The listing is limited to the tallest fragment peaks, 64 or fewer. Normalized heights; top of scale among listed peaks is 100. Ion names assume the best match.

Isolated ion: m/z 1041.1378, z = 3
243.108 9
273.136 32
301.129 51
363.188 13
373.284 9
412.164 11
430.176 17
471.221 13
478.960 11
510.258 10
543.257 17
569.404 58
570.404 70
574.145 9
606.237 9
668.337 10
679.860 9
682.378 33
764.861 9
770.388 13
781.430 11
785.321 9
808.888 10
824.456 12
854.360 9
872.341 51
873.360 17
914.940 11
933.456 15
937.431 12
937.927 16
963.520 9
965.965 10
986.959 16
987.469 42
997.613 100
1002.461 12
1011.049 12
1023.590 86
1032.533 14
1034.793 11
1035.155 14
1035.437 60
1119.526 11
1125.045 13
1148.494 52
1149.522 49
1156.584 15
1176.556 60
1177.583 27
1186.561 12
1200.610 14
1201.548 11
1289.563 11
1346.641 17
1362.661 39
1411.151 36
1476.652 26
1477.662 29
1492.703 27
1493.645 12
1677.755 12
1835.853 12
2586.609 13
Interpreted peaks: y3 at 363.19, y4 at 510.26, y6 at 785.32, y7 at 872.34, y9 at 1148.49, y12 at 1476.65, y22^2+ at 1289.56, b2 at 301.13, b3 at 430.18, b4 at 543.26, b6 at 770.39, b7 at 933.46, b9 at 1149.52, b16^2+ at 937.43, b17^2+ at 986.96, b19^2+ at 1125.05, b3-18 at 412.16, b8-18 at 1002.46, a2 at 273.14, p-18^3+ at 1034.79, b16^2+ 13C at 937.93, b17^2+ 13C at 987.47, y12 13C at 1477.66
Interpretation: HYELLNYSEHGTTVDNVLYSC[Carbamidomethyl]DFSEK via the M+1 peak (confidence 90%)
Modifications: carbamidomethylation on C21; Formula: C137H198N34O48S; Theoretical neutral mass: 3119.3818 Da; Intensity explained: 36%; Bond coverage: 13 of 25; Taxon: Homo sapiens

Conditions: The specimen is from Homo sapiens. The proteins underwent trypsin digestion. The experiment used HCD for fragmentation.